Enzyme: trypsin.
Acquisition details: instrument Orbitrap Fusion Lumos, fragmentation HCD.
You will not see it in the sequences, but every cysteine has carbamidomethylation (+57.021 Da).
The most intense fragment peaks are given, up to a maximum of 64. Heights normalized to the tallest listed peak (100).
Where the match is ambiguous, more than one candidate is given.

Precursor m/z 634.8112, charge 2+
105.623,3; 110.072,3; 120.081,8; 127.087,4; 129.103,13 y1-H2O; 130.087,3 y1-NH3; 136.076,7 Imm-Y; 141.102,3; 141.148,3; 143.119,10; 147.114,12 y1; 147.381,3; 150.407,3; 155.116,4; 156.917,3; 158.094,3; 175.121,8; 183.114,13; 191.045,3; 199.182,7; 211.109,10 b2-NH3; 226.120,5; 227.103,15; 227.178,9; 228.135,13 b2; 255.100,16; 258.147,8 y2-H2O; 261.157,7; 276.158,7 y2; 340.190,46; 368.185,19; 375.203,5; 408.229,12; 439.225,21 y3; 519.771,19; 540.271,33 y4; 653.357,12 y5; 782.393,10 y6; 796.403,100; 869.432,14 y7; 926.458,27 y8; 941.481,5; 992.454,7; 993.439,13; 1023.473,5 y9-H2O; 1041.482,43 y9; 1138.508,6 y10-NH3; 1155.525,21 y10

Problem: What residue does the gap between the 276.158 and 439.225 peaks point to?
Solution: Spacing 163.067 -> tyrosine (Y), residue mass 163.063.

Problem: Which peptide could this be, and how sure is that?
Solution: LNDGSQ[Deamidated]ITYEK (prob. 0.99)

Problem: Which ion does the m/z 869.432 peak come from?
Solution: m/z 869.432 is identified as y7, representing the last 7 residues (SQITYEK), charge 1+.

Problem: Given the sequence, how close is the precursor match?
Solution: The mass error is +11.5 ppm, as the calculated m/z is 634.8039.